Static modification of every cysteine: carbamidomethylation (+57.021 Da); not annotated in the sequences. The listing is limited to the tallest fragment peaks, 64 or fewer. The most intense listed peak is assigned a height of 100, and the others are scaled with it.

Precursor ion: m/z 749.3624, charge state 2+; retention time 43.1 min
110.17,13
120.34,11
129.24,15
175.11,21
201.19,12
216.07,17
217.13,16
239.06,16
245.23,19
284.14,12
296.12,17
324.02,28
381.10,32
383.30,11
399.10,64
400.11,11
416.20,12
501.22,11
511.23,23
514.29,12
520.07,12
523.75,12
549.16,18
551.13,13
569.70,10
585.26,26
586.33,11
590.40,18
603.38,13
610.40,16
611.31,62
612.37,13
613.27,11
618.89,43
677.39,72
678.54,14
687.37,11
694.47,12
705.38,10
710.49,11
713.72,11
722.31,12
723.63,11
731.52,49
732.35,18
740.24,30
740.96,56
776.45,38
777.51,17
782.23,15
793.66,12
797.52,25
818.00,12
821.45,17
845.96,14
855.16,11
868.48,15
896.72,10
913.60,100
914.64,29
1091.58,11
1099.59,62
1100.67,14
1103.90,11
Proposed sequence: NFHWHVSGPNFR (very high, 99%)
Mods: none; Elemental formula: C70H92N22O16; Error: +2.7 ppm; Bond coverage: 7 of 11; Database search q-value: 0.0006; Precursor neutral mass: 1496.710 Da
What each peak is:
imm H	110.17
y1+	175.11
b2-NH3+	245.23
b3+	399.10
b3+ M+1	400.11
b4+	585.26
b4+ M+1	586.33
y5+	590.40
y10++	618.89
y6+	677.39
y6+ M+1	678.54
b5-NH3+	705.38
b5+	722.31
p-H2O++	740.24
y7+	776.45
y7+ M+1	777.51
b6+	821.45
y8+	913.60
y8+ M+1	914.64
y9+	1099.59
y9+ M+1	1100.67

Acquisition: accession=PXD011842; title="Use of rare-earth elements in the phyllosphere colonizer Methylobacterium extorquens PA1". The sample comes from Methylorubrum extorquens PA1. Recorded for this sample: strain: PA1; material: bacterial cells; setting: in planta (Arabidopsis thaliana phyllosphere). Proteins were cut into peptides with trypsin. Mass spectrometer Orbitrap Fusion, fragmentation HCD. The fragment scans are low resolution (about ±0.5 m/z).